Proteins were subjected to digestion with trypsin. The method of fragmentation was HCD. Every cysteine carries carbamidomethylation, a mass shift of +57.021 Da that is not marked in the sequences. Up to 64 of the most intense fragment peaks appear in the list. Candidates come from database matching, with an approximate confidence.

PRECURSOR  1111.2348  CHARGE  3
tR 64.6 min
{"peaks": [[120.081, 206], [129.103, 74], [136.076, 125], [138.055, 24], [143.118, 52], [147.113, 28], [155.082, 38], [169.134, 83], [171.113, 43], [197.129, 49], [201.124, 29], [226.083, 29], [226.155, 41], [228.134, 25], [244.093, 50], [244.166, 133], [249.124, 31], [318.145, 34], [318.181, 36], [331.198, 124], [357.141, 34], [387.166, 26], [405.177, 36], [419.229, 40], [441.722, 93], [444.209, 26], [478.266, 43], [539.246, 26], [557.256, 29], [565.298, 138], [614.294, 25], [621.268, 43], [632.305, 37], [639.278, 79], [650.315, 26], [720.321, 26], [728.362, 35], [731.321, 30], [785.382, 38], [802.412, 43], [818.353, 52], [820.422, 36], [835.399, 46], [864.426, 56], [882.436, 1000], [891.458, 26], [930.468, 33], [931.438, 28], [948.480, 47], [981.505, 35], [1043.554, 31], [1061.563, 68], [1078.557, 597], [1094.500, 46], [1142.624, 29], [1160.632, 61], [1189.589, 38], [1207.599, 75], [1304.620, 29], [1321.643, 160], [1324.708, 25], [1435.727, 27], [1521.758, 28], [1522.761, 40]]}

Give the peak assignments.
immonium F (120.08), y1-18 (129.10), immonium Y (136.08), a2 (143.12), y1 (147.11), internal PG (155.08), internal PV-28 (169.13), b2 (171.11), internal PV (197.13), internal LS (201.12), internal NE-18 (226.08), y2-18 (226.16), internal LN (228.13), internal NE (244.09), y2 (244.17), internal FT (249.12), internal PGY (318.15), b3 (318.18), y3 (331.20), internal PGYS (405.18), b4 (419.23), y8(2+) (441.72), internal ESLN (444.21), y4 (478.27), y5 (565.30), b7-18 (632.31), internal PGYSFS (639.28), b7 (650.32), y6 (728.36), y7 (785.38), b9-18 (802.41), b9 (820.42), y8-18 (864.43), y8 (882.44), b10-18 (930.47), b10 (948.48), y9 (981.51), b11-18 (1043.55), b11 (1061.56), y10 (1078.56), b12-18 (1142.62), b12 (1160.63), y11-18 (1189.59), y11 (1207.60), y12-17 (1304.62), y12 (1321.64), y14 (1521.76), y14 isotope (1522.76)

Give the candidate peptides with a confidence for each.
  GIFTGSSGLQIVYLSGTESLNEPVPGYSFSPK, 99%

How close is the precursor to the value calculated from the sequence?
That is an error of +5.0 ppm, since the calculated m/z is 1111.2293.

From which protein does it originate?
CWF19-like protein 1 (CWF19L1, Q69YN2), residues 100 to 131.